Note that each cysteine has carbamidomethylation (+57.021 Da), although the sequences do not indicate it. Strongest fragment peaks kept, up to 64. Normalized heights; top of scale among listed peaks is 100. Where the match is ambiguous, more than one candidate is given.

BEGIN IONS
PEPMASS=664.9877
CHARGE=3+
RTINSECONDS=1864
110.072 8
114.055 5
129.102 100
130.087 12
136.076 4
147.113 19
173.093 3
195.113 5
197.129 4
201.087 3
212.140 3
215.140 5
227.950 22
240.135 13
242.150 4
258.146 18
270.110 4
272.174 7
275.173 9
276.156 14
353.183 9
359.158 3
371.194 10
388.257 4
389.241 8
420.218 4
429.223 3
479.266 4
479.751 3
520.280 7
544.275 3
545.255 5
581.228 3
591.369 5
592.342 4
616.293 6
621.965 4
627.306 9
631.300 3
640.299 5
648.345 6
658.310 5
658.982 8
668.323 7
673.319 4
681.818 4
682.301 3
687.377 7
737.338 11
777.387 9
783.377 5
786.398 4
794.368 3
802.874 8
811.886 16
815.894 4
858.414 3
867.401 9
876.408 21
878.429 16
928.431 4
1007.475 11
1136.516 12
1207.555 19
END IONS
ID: [Acetyl]-AKEGTEKAEETEQMIEK
Posterior probability: 99%
Modified residues: acetylation on the N-terminus
Elemental formula: C82H137N21O34S
Mass error: +2.8 ppm
Share of listed intensity explained: 71%
Backbone bonds with an ion: 15 of 16
Protein: Synaptic vesicle membrane protein VAT-1 homolog-like (VAT1L, A0A0N8ESL4)
Measured neutral mass: 1991.941 Da
Order taken from the database: T5-E6
Peak assignments:
ion	m/z
y1+	147.113
y2+	276.156
y3+	389.241
y4+	520.280
y5+	648.345
y6+	777.387
y7+	878.429
y8+	1007.475
y9+	1136.516
y10+	1207.555
y11++	668.323
y13++	783.377
y14++	811.886
y15++	876.408
y16+++	627.306
b1+	114.055
b2+	242.150
b3+	371.194
b6+	658.310
b7+	786.398
b8++	429.223
b12++	673.319
b13++	737.338
y1-H2O+	129.102
y1-NH3+	130.087
y2-H2O+	258.146
y15-H2O++	867.401
b3-H2O+	353.183
b6-H2O+	640.299
b8-H2O++	420.218
precursor-H2O+++	658.982
int AE-CO	173.093
int AE	201.087
int TEQ	359.158

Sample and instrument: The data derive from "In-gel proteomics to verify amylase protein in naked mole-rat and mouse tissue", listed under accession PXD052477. The study covers Mus musculus and Heterocephalus glaber. Sample conditions: extract: in-gel tryptic digest. Cleavage enzyme: trypsin. Recorded with HCD fragmentation (instrument: Orbitrap Exploris 480).